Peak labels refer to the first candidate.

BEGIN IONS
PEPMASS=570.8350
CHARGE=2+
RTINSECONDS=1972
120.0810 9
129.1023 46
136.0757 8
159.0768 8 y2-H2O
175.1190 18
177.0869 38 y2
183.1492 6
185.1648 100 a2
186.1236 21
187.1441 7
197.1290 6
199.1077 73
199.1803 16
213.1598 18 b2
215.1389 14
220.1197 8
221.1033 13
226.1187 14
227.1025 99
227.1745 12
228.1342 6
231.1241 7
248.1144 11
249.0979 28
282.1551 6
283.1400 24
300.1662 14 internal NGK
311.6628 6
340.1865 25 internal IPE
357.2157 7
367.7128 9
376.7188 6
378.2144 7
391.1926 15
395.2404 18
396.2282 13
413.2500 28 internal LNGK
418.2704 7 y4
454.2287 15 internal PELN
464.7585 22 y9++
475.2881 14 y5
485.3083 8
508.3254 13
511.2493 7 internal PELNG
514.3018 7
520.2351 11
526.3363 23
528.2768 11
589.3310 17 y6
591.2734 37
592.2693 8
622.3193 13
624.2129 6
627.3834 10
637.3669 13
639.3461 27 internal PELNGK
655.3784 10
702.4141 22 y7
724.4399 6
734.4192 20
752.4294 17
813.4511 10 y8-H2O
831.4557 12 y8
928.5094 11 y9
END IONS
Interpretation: VIPELNGKLTG [0.99]
Modifications: none; Calculated monoisotopic mass: 1139.6550 Da; Share of listed intensity explained: 34%; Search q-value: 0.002; Observed mass: 1139.655 Da; Cleavage: one end was not made by the enzyme

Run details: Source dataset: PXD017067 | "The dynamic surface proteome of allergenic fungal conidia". The sample: organism: Alternaria alternata; material: resting conidia. Cleaved with trypsin. The mass spectrometer was Q Exactive.